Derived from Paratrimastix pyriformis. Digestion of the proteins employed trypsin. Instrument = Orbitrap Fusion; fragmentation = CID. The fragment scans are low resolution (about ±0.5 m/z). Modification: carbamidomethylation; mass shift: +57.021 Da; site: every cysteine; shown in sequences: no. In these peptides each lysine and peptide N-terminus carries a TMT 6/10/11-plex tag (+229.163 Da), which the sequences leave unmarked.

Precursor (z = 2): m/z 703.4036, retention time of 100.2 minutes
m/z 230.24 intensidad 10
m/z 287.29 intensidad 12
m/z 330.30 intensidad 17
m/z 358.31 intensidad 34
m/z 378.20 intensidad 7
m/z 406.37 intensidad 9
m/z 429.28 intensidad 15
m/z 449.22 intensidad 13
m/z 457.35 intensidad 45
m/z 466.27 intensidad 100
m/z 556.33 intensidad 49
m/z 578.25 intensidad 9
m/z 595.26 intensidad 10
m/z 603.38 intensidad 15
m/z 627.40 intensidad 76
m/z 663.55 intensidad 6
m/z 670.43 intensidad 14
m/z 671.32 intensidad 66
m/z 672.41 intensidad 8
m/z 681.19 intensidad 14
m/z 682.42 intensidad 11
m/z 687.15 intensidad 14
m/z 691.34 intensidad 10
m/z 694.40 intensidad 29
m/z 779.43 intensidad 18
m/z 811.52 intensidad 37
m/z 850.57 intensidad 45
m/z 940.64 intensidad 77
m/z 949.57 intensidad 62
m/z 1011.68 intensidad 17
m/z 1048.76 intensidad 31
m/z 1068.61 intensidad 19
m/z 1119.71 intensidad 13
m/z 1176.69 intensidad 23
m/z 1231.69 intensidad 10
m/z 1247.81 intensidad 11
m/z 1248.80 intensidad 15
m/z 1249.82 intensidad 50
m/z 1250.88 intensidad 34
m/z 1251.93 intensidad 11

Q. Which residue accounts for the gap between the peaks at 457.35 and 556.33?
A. Taking the difference yields 98.98, in agreement with valine (V), residue mass 99.07.

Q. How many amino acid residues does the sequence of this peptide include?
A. It contains 12 residues.

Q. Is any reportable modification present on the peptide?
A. No modification to report.

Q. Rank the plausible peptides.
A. GAVVAAIEAGYR
Probability correct: 99%

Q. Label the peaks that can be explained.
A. y4 at 466.27; y5 +E at 595.26; y7 +AI at 779.43; y8 +A at 850.57; y9 +V at 949.57; y10 +V at 1048.76; y11 +A at 1119.71; b1 +G at 287.29; b2 +A at 358.31; b3 +V at 457.35; b4 +V at 556.33; b5 +A at 627.40; b7 +AI at 811.52; b8 +E at 940.64; b9 +A at 1011.68; b10 +G at 1068.61; b11 +Y at 1231.69; y3-NH3 at 378.20; y4-NH3 at 449.22; y5-NH3 at 578.25; y6-NH3 at 691.34; a2 at 330.30; a3 at 429.28; precursor-H2O++ at 694.40

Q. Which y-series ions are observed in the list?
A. y4, y5, y7, y8, y9, y10 and y11.